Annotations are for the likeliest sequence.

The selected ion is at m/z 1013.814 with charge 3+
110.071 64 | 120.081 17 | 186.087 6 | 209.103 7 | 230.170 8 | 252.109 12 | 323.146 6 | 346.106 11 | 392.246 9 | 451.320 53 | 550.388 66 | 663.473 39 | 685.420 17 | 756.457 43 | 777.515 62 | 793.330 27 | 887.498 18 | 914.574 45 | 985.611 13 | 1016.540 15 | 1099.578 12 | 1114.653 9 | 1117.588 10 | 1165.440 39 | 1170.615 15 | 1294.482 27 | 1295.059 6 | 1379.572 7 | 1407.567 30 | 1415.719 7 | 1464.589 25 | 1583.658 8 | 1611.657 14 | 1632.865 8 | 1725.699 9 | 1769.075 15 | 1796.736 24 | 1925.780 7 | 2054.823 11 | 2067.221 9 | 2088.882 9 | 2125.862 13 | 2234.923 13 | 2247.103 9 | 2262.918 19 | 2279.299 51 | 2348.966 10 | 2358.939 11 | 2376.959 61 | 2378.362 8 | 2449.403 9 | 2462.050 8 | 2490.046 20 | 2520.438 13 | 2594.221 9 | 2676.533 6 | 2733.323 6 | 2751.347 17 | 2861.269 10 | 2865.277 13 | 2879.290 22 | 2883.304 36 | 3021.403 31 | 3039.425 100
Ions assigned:
mz,ion
451.320,y1+ +K(+304.21)
550.388,y2+ +V
663.473,y3+ +I
777.515,y4+ +N
914.574,y5+ +H
985.611,y6+ +A
1114.653,y7+ +E
1632.865,y12+
2247.103,y17+
2751.347,y21+
346.106,b3+ +(+42.01)-MDG
793.330,b6+ +YQR
1165.440,b9+ +PC(+57.02)D
1294.482,b10+ +E
1407.567,b11+ +I
1464.589,b12+ +G
1611.657,b13+ +F
1725.699,b14+ +N
1796.736,b15+ +A
1925.780,b16+ +E
2054.823,b17+ +E
2125.862,b18+ +A
2262.918,b19+ +H
2376.959,b20+ +N
2490.046,b21+ +I
1295.059,b22++ +V
2733.323,y21-H2O+
2358.939,b20-H2O+
1379.572,a11+
1583.658,a13+
2234.923,a19+
2348.966,a20+
2462.050,a21+
3039.425,parent+
186.087,internal-NA
209.103,internal-AH
252.109,internal-HN
323.146,internal-AHN
110.071,immonium H
120.081,immonium F
Assignment: (+42.01)-MDGYQRPC(+57.02)DEIGFNAEEAHNIVK(+304.21) - confident
Modified residues: acetylation on the N-terminus, carbamidomethylation on C8 and a TMTpro tag on K23
Monoisotopic mass: 3038.4187 Da
Share of listed intensity explained: 70%
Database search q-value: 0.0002
Neutral mass: 3038.420 Da

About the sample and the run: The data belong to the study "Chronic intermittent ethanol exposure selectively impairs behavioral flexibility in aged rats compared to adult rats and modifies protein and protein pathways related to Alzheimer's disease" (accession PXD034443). The sample is from Rattus norvegicus. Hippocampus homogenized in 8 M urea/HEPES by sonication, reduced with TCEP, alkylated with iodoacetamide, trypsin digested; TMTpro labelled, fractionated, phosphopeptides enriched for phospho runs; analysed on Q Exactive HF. Enzyme: trypsin. Acquisition was done on Q Exactive HF.